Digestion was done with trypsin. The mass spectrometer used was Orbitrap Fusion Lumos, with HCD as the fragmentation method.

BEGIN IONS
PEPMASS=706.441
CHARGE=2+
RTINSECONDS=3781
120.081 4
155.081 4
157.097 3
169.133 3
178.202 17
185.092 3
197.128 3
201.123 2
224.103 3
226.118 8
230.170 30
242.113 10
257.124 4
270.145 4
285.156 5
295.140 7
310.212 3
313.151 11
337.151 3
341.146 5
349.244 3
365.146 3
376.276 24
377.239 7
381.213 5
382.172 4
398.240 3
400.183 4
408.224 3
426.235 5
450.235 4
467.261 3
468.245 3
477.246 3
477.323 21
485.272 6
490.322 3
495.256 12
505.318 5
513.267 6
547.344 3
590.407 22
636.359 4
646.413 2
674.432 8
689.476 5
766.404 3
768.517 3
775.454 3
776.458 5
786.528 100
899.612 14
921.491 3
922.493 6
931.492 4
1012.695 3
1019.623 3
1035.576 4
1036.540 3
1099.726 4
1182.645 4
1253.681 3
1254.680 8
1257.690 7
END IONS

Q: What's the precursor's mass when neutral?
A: Mass (neutral) 1410.867 Da, computed as (m/z − 1.00728) × 2.

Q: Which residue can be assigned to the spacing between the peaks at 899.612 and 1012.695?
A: The difference is 113.083, which corresponds to leucine or isoleucine (L/I), residue mass 113.084.

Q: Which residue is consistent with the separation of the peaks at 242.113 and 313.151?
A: The distance between the peaks is 71.038, which fits the residue mass of alanine (A), 71.037.

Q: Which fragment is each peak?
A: 786.528 y(5), 230.170 tag ion, 376.276 y(1), 590.407 y(3), 477.323 y(2), 899.612 y(6), 495.256 b(6)-H2O, 313.151 b(4), 242.113 b(3), 226.118 int(PGA), 295.140 b(4)-H2O, 485.272 a(6), 513.267 b(6), 689.476 y(4), 426.235 int(PGASL), 285.156 a(4), 155.081 int(PG), 382.172 b(5)-H2O, 400.183 b(5), 1099.726 y(8), 169.133 int(PV-CO), 197.128 int(PV), 157.097 a(2), 768.517 y(5)-H2O, 185.092 b(2), 1012.695 y(7), 224.103 b(3)-H2O, 310.212 int(LPV), 201.123 int(SL)

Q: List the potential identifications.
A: SPGASLLPVLTK(tmt) - 99%

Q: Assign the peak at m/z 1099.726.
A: Identity of m/z 1099.726: y(8) - the last 8 residues (SLLPVLTK), charge 1+.

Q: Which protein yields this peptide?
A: Triokinase/FMN cyclase (Tkfc, Q8VC30), residues 511 to 522.

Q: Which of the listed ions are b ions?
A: b2, b3, b4, b5 and b6.